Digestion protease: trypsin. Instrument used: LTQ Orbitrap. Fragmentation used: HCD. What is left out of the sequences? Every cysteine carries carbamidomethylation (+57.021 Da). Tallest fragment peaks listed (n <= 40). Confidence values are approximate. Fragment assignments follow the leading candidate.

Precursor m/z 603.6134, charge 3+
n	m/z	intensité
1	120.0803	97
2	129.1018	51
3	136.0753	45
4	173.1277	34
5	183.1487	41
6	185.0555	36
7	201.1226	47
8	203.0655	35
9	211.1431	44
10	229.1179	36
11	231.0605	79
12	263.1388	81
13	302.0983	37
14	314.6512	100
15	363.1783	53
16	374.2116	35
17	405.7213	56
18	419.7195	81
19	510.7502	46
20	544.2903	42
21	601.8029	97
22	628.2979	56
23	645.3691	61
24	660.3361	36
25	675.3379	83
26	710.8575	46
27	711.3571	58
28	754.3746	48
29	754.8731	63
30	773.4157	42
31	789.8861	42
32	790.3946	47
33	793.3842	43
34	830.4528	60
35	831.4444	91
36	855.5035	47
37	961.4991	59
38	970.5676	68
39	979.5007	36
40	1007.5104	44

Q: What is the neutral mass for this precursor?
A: 1807.818 Da, obtained as 3 × (m/z − 1.00728).

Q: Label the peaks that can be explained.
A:
120.08,imm(F)
203.07,a2
231.06,b2
302.10,b3
544.29,y9(2+)
601.80,y10(2+)
660.34,y5
675.34,y11(2+)
710.86,y12(2+)
711.36,y12(2+)+i
754.37,y13(2+)
754.87,y13(2+)+i
773.42,y6
789.89,y14(2+)
790.39,y14(2+)+i

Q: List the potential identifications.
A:
- DDASAFN[+0.9840]GEKIEQLDR: high

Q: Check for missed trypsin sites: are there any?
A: 1, on the C-terminal side of K10.

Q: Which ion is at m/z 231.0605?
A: Peak m/z 231.0605 -> b2: the first 2 residues (DD), charge 1+.